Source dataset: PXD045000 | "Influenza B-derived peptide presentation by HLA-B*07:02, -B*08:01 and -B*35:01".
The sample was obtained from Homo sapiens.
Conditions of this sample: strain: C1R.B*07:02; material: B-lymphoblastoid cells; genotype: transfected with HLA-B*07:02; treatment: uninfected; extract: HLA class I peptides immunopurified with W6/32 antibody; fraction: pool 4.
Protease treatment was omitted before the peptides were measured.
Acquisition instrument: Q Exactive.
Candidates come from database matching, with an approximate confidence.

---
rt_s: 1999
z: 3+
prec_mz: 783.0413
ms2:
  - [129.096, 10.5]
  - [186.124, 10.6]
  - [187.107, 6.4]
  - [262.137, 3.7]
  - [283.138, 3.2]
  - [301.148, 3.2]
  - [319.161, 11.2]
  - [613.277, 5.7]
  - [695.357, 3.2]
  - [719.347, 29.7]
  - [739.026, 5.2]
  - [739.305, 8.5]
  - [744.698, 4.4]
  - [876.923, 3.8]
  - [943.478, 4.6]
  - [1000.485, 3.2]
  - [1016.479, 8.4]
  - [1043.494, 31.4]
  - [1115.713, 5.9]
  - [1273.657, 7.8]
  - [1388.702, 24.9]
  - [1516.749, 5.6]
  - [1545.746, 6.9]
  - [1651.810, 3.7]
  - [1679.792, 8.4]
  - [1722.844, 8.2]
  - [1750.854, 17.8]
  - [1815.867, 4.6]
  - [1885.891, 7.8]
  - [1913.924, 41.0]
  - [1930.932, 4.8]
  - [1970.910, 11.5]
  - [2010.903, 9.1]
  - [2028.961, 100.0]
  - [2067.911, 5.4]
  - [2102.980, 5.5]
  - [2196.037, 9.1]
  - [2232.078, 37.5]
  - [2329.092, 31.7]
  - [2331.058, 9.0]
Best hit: DVGPDGRLLRGHDQYAYDGKD - high
PTMs: none | Formula: C100H151N31O35 | Calculated mass: 2346.0989 Da | Explained intensity: 63% | Cleavages seen: 9 of 20 | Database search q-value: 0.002
Fragment ions:
262.137: y2+
319.161: y3+
2232.078: y20+
744.698: y20+++
1273.657: b12+
1388.702: b13+
1516.749: b14+
1679.792: b15+
1750.854: b16+
1913.924: b17+
2028.961: b18+
1043.494: b19++
301.148: y3-H2O+
2010.903: b18-H2O+
2196.037: b20-H2O+
187.107: a2+
186.124: int. GK